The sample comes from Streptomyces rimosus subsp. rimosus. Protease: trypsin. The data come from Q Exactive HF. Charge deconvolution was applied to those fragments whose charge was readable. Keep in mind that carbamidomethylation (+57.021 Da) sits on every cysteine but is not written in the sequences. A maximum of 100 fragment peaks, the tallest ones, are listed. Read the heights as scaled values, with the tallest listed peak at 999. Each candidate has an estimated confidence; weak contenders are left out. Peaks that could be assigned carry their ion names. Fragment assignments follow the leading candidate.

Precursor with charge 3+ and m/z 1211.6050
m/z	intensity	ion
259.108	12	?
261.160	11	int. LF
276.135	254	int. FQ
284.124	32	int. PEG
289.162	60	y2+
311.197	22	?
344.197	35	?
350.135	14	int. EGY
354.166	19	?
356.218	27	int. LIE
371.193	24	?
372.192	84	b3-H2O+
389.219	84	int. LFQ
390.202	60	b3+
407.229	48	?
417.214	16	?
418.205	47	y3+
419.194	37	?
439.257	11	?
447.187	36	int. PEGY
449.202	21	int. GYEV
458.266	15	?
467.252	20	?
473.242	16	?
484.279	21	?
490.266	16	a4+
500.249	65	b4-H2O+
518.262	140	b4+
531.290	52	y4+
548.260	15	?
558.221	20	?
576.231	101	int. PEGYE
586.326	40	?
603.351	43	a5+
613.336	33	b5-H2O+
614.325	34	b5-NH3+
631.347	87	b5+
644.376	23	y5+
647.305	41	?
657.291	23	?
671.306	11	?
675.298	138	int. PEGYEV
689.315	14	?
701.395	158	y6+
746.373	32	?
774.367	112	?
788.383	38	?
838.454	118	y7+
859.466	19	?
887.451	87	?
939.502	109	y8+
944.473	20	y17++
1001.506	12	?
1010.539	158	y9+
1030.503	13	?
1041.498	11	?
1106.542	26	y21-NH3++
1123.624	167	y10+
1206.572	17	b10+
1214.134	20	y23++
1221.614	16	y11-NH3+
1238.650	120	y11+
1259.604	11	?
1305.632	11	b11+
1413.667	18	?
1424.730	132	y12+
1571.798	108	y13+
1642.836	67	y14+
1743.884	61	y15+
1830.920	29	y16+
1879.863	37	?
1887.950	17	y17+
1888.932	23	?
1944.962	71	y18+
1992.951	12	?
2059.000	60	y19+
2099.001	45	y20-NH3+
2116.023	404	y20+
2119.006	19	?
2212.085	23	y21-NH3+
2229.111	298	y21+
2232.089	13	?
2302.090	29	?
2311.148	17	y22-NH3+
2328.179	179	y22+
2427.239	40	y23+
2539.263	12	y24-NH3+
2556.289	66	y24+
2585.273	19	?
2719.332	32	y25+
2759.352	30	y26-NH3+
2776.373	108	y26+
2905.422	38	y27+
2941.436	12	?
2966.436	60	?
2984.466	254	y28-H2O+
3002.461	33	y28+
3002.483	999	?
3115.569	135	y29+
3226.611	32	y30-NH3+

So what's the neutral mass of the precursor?
3631.793 Da. Working: subtract the proton mass 1.00728 from the m/z, then multiply by 3.

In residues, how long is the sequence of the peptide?
It has 33 residues.

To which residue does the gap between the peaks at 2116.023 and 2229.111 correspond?
It works out to 113.088, which fits leucine or isoleucine (L/I) (residue mass 113.084).

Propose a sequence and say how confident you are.
1) ELFQLPEGYEVVLGNGGSTAFWDIATHGLIENR, 99%